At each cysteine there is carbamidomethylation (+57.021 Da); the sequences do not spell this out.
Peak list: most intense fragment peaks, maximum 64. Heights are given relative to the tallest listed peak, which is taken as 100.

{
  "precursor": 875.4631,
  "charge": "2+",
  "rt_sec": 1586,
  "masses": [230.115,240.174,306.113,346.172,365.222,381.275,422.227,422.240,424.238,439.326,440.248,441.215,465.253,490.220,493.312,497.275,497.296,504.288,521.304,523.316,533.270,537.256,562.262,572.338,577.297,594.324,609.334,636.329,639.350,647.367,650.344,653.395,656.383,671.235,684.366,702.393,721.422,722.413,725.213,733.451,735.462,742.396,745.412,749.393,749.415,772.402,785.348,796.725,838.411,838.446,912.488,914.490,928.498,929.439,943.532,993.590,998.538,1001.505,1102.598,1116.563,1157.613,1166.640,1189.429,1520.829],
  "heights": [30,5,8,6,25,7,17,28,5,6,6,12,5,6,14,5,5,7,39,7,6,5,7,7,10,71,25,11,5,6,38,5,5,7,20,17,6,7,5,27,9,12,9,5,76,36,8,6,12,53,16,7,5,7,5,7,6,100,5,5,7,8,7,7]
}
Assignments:
594.324 b5
521.304 y4
684.366 y5
504.288 y4-17
998.538 y9
What it could be:
1. ELHLTASAGVSYNKFL, unlikely
2. MASQRTPLYHYRVK, unlikely
Another sequence also explains some of the peaks.
Measured neutral mass: 1748.912 Da

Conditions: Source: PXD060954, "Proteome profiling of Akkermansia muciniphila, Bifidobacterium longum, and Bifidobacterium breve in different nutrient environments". The biological material was derived from Akkermansia muciniphila ATCC BAA-835. Conditions of this sample: strain: ATCC BAA-835; treatment: monoculture; medium: BHI base medium; material: cell pellet; time: 24 h. The peptides result from digestion with trypsin. Instrument = timsTOF Pro.